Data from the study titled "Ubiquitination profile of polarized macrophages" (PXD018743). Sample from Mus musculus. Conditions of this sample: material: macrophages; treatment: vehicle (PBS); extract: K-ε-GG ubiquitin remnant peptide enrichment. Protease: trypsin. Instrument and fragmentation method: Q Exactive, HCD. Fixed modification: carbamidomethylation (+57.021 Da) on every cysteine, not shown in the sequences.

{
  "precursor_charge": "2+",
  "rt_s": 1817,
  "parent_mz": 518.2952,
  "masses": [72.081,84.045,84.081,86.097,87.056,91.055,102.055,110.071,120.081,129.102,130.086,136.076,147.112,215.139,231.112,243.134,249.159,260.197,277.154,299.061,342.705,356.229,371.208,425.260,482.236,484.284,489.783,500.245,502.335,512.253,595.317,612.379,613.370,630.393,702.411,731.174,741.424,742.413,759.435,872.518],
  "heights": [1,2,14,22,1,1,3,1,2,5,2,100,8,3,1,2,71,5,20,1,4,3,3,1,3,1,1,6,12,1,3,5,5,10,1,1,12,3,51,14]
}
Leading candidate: YLEQK(+114.04)LK
Conf.: 0.99
Modified residues: a diglycine remnant of ubiquitin on K5
Monoisotopic mass: 1034.5760 Da
Precursor mass error: -0.2 ppm
Share of listed intensity explained: 94%
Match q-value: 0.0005
Precursor neutral mass: 1034.576 Da
Order not fixed by the main ion series: none
Labelled peaks: Imm-E-H2O (84.045), Imm-K-NH3 (84.081), Imm-L/I (86.097), Imm-E (102.055), y1-H2O (129.102), y1-NH3 (130.086), Imm-Y (136.076), y1 (147.112), internal LE-CO (215.139), internal LE (243.134), a2 (249.159), y2 (260.197), b2 (277.154), internal K(+114.04)L (356.229), internal EQK(+114.04)-H2O (482.236), internal QK(+114.04)L (484.284), internal EQK(+114.04) (500.245), y3 (502.335), y4-H2O (612.379), y4-NH3 (613.370), y4 (630.393), y5-H2O (741.424), y5-NH3 (742.413), y5 (759.435), y6 (872.518)